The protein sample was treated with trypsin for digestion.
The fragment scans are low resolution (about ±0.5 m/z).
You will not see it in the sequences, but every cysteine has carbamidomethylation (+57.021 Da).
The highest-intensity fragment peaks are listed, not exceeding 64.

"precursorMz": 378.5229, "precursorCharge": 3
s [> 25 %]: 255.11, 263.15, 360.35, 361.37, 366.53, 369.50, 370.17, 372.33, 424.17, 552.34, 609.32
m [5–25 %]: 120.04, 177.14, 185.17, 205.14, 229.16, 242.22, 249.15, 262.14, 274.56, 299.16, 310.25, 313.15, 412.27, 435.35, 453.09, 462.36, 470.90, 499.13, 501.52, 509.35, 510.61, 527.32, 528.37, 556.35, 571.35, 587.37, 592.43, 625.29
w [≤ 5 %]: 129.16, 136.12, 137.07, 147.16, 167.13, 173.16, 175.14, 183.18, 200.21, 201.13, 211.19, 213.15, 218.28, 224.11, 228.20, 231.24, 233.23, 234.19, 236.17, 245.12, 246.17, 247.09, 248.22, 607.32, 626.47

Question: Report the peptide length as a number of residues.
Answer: Peptide length = 9 residues.

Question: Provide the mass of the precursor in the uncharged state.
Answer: 1132.547 Da, which is the difference m/z − 1.00728 multiplied by 3.

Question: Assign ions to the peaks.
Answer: 185.17 y1 +R(+10); 299.16 y2 +N; 412.27 y3 +L; 509.35 y4 +P; 255.11 y4++; 625.29 b5; 313.15 b5++; 607.32 b5-H2O; 224.11 a2; 626.47 b5 iso1

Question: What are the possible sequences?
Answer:
  DK(+8)EDEPLNR(+10) (0.95)

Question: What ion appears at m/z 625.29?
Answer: The signal at m/z 625.29 corresponds to b5, namely the first 5 residues (DKEDE), charge 1+.